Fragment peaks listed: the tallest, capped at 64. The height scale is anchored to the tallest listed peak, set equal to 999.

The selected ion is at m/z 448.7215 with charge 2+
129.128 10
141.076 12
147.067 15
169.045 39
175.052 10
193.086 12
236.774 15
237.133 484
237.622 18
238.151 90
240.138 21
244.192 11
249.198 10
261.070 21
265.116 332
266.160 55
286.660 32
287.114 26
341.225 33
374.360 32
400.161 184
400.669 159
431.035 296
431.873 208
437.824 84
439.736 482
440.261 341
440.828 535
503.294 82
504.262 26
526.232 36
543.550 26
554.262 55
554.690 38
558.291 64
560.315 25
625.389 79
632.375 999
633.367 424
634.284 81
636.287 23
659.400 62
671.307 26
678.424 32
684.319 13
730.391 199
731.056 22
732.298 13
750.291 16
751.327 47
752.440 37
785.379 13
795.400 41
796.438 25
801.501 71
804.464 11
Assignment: TYEELNK
Reliability: 90%
Modifications: none | Elemental formula: C39H61N9O15 | Matched intensity: 8% | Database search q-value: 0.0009 | From protein: RNA polymerase II transcription factor B subunit 3 (TFB3, Q03290) | Residues: 135-141 | Species: Saccharomyces cerevisiae | Observed mass: 895.428 Da | Stretches of unproven order: E4-L5, N6-K7
Fragment ions:
b2	265.116
y4	503.294
b5	636.287
b6-H2O	732.298
y6	795.400

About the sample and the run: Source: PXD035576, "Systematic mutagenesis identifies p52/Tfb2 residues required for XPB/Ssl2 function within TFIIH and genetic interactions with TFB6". Species: Saccharomyces cerevisiae. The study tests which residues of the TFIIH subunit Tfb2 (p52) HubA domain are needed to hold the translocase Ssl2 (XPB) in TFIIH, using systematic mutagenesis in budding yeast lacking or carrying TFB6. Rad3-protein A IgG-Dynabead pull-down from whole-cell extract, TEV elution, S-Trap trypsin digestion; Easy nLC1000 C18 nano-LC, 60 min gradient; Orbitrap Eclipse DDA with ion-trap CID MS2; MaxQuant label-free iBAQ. The sample: material: Rad3-protein A immunoprecipitate (TFIIH) from whole-cell extract; medium: CSM minus leucine; extract: IgG pull-down, TEV elution, trypsin digest. Protein digestion was performed with trypsin. Note that the instrument was Orbitrap Eclipse. Multiply charged fragments may be listed at their singly charged m/z, since the data were charge-deconvoluted.